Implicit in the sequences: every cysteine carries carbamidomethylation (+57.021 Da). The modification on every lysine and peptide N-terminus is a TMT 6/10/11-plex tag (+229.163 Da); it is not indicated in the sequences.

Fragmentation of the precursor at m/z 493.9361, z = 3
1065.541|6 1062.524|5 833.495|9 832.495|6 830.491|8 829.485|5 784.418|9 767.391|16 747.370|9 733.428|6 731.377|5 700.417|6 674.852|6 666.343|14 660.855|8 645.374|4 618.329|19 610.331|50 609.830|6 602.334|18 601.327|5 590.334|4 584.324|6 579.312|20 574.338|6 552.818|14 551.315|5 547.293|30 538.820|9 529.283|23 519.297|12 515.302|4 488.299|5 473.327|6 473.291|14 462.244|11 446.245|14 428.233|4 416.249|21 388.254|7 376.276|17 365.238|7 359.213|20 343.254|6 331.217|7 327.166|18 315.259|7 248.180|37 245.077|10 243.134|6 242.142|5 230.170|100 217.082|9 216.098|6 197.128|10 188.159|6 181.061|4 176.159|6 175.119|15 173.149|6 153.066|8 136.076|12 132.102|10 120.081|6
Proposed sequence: ESTAEKDEL
Match probability: 0.99
Other candidates: none
Theoretical neutral mass: 1478.7870 Da; Cleavages seen: 8 of 8; Measured neutral mass: 1478.786 Da; Order taken from the database: none
Fragment annotation: 132.102 (y1), 733.428 (y4), 359.213 (b1), 446.245 (b2), 547.293 (b3), 618.329 (b4), 747.370 (b5), 552.818 (b6²⁺), 610.331 (b7²⁺), 674.852 (b8²⁺), 243.134 (y2-H2O), 428.233 (b2-H2O), 529.283 (b3-H2O), 601.327 (b7-H2O²⁺), 666.343 (b8-NH3²⁺), 331.217 (a1), 519.297 (a3), 590.334 (a4), 584.324 (internal EKD-H2O), 602.334 (internal EKD), 731.377 (internal EKDE), 230.170 (intact tag)

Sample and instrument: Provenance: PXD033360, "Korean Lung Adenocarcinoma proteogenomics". The analysed material came from Homo sapiens. The digestion used trypsin. How were the spectra acquired? On Q Exactive, using HCD.